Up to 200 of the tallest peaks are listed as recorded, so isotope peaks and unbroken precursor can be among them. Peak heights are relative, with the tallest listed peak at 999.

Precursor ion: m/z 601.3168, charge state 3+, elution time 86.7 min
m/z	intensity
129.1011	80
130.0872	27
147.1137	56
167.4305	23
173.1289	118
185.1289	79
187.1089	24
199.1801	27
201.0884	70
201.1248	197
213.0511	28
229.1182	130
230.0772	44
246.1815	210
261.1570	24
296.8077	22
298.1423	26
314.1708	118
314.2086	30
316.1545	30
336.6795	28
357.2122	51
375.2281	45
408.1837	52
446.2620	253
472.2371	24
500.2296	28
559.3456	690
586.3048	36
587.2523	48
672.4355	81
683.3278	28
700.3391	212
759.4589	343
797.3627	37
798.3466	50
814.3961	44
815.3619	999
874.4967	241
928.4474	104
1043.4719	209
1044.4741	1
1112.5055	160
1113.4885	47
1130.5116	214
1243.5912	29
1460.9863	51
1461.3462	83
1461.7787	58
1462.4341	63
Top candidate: DNNRSLDLDSIIAEVK
Estimated confidence: moderate
Lower-ranked matches: DNSRNLDLDSIIAEVK (very low)
The evidence is split between these peptides.
Observed mass: 1800.929 Da
Ions assigned, taking the likeliest candidate: 147.1137: y(1), 246.1815: y(2), 375.2281: y(3), 446.2620: y(4), 559.3456: y(5), 672.4355: y(6), 759.4589: y(7), 874.4967: y(8), 230.0772: b(2), 500.2296: b(4), 587.2523: b(5), 700.3391: b(6), 815.3619: b(7), 408.1837: b(7) 2+, 928.4474: b(8), 1043.4719: b(9), 1130.5116: b(10), 1243.5912: b(11), 129.1011: y(1)-H2O, 130.0872: y(1)-NH3, 357.2122: y(3)-H2O, 213.0511: b(2)-NH3, 797.3627: b(7)-H2O, 798.3466: b(7)-NH3, 1112.5055: b(10)-H2O, 1113.4885: b(10)-NH3, 173.1289: int SL-CO, 185.1289: int IA, 201.0884: int AE, 201.1248: int SL, 229.1182: int LD, 314.1708: int IAE, 314.2086: int SII, 1044.4741: b(9) 13C

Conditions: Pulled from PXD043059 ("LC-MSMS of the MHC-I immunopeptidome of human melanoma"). The sample was obtained from Homo sapiens. The sample: extract: MHC class I immunoprecipitated peptides. The analysis was done without digesting the sample with a protease. MS/MS acquired on orbitrap.